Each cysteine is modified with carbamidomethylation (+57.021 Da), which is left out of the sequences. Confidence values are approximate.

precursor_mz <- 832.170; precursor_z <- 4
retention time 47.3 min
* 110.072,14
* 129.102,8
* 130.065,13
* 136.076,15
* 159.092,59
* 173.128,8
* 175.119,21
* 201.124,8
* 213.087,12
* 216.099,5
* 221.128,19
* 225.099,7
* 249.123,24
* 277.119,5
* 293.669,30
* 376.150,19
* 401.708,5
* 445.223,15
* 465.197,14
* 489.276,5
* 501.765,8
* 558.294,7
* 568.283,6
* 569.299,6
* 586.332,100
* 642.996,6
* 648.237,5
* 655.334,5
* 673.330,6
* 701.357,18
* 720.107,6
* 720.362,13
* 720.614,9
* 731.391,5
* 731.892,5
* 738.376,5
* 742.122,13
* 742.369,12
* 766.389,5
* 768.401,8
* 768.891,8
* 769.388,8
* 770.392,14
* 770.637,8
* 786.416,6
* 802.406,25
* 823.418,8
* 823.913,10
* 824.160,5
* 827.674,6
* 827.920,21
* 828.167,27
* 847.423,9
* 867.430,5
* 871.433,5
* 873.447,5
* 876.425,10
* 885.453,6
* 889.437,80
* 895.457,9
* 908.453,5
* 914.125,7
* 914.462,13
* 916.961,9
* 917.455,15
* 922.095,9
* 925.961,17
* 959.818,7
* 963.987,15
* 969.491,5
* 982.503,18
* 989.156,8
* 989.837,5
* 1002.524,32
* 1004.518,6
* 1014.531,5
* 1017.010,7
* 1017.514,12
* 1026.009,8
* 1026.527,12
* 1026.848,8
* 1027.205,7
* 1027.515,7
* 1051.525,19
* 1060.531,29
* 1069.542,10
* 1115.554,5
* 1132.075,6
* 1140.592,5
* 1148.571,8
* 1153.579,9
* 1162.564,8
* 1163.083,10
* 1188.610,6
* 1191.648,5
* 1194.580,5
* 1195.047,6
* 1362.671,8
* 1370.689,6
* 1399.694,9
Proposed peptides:
- TFLSHSISNQANVHQSVISSWLSTDPAKDR (confidence 99%)
PTMs: none
Molecular formula: C144H225N43O48
Monoisotopic mass: 3324.6487 Da
Bonds covered: 20 of 29
Species: Homo sapiens
Annotation: y1+ 175.119, y4+ 489.276, y5+ 586.332, y5++ 293.669, y6+ 701.357, y7+ 802.406, y7++ 401.708, y8+ 889.437, y8++ 445.223, y9+ 1002.524, y9++ 501.765, y10+ 1188.610, y12+ 1362.671, y13++ 738.376, y16++ 895.457, y17++ 963.987, y17+++ 642.996, y23+++ 847.423, y26+++ 959.818, y28+++ 1026.527, b2+ 249.123, b6+ 673.330, b7+ 786.416, b8+ 873.447, b10+ 1115.554, b13+ 1399.694, b14++ 768.891, b16++ 876.425, b17++ 925.961, b18++ 982.503, b18+++ 655.334, b19++ 1026.009, b20++ 1069.542, b21++ 1162.564, b25++ 1370.689, b25+++ 914.125, y5-NH3+ 569.299, y8-H2O+ 871.433, y18-H2O++ 1004.518, b5-H2O+ 568.283, b7-H2O+ 768.401, b9-H2O+ 969.491, b15-H2O++ 823.913, b16-H2O++ 867.430, b17-H2O++ 916.961, b17-NH3++ 917.455, b19-H2O++ 1017.010, b19-NH3++ 1017.514, b20-H2O++ 1060.531, b21-H2O++ 1153.579, a2+ 221.128, prec-H2O++++ 827.674, prec-NH3++++ 827.920, int LS-CO 173.128, int LS 201.124, int DP 213.087, int QS 216.099, int SH 225.099, Imm-H 110.072, Imm-W 159.092, b14++ M+1 769.388, prec-NH3++++ M+1 828.167, b25+++ M+1 914.462

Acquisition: The biological source of the sample is Homo sapiens. Fragmented by HCD.